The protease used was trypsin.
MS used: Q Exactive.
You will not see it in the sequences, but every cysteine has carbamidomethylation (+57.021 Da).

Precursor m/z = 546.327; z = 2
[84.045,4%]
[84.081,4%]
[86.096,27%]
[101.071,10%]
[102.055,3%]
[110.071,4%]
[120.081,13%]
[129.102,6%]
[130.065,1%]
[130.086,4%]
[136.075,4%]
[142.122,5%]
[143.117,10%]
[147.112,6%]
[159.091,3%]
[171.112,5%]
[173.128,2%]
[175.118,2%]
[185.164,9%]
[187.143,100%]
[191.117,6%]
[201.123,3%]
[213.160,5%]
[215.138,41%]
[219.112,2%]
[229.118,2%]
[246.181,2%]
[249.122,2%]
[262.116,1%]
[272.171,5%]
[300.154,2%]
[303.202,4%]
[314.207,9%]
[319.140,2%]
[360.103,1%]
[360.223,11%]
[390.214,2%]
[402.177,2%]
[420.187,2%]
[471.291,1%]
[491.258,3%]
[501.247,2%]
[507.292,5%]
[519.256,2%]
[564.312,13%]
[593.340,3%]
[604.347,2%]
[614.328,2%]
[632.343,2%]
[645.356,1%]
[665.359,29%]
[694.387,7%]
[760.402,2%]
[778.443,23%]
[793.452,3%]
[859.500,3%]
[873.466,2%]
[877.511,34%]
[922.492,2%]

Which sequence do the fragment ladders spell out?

In neutral form, the 2+ precursor at m/z 546.327 has a mass of 1090.639 Da.

The y series is read from the C-terminus and starts from water plus a proton (19.018):
y1 147.112: +128.094 = K
y2 246.181: +99.069 = V
y3 303.202: +57.021 = G
y4 360.223: +57.021 = G
y5 507.292: +147.069 = F
y6 564.312: +57.020 = G
y7 665.359: +101.047 = T
y8 778.443: +113.084 = L/I
y9 877.511: +99.068 = V
MH+ - last y ion: 214.14 = a mass that would fit L/I + T

b fragments, read from the N-terminus, starting with one proton (1.007):
b2 215.138: +214.131 = a mass that would fit L/I + T
b3 314.207: +99.069 = V

These singly charged ions give only part of the sequence: {214.131}VLTGFGGVK. I and L are not distinguished.

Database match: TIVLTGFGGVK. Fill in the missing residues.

TI weighs 214.132, for the gap of 214.131.
Peptide mass: 1090.639 Da (calculated).

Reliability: 0.99
Peak annotations: 187.14 [a2+] | 215.14 [b2+] | 877.51 [y9+] | 665.36 [y7+] | 86.10 [immonium L/I] | 778.44 [y8+] | 120.08 [immonium F] | 564.31 [y6+] | 360.22 [y4+] | 185.16 [internal IV-CO] | 314.21 [b3+] | 129.10 [y1-H2O+] | 147.11 [y1+] | 213.16 [internal IV] | 507.29 [y5+] | 303.20 [y3+] | 84.08 [immonium K-NH3] | 130.09 [y1-NH3+] | 859.50 [y9-H2O+] | 246.18 [y2+] | 319.14 [internal GFGG] | 262.12 [internal GFG]